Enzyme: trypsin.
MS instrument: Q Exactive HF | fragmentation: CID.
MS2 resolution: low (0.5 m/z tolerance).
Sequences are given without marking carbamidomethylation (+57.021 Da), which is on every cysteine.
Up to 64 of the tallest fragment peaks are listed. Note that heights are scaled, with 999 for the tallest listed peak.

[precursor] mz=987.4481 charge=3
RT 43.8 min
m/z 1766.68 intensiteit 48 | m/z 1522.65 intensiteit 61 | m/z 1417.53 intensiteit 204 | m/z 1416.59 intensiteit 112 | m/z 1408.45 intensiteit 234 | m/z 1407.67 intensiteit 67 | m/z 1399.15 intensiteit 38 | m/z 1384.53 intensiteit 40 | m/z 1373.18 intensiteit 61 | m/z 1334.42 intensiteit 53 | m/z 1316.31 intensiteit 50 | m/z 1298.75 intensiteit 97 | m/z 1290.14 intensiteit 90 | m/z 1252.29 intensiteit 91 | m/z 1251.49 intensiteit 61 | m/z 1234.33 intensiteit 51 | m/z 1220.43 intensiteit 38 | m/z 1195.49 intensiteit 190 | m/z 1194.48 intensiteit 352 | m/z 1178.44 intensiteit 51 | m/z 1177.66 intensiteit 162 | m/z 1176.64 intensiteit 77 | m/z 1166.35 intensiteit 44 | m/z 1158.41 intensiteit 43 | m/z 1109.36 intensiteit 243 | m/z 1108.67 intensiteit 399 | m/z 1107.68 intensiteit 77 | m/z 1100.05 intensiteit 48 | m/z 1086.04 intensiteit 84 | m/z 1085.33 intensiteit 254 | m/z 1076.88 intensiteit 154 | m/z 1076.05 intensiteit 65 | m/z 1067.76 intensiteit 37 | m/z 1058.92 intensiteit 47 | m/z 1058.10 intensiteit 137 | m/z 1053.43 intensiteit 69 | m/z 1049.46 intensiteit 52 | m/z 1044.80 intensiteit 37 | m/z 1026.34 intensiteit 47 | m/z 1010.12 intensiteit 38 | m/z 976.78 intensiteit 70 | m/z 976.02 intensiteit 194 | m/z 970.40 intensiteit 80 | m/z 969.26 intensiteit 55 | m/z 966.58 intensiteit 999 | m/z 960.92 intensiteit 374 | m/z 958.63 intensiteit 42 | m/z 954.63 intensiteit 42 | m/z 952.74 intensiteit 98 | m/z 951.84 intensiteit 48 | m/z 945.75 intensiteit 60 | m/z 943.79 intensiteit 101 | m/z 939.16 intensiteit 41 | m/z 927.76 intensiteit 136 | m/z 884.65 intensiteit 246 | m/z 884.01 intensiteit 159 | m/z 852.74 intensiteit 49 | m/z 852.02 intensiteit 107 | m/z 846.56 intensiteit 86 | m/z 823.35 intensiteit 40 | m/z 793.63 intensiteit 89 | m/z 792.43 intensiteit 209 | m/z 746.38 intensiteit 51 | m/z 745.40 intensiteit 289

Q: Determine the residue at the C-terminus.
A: The residue is lysine (K).

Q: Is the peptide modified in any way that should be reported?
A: Yes, the peptide carries oxidation on M13.

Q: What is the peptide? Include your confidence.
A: KSNENGDTPNHPM(ox)GQTELSDGQLEAFK (0.99)

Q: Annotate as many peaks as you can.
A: 745.40 = b7; 746.38 = b7+i; 792.43 = y7; 846.56 = b8; 884.01 = y16^2; 927.76 = b17^2; 952.74 = y17^2; 1058.10 = y19^2; 1085.33 = b20^2; 1107.68 = y10; 1108.67 = y20^2; 1166.35 = y21^2; 1176.64 = b11-H2O; 1177.66 = b22^2; 1194.48 = b11 or y22^2; 1234.33 = b23^2; 1298.75 = b24^2; 1316.31 = y24^2; 1373.18 = y25^2; 1416.59 = y26^2; 1522.65 = y14; 1766.68 = y16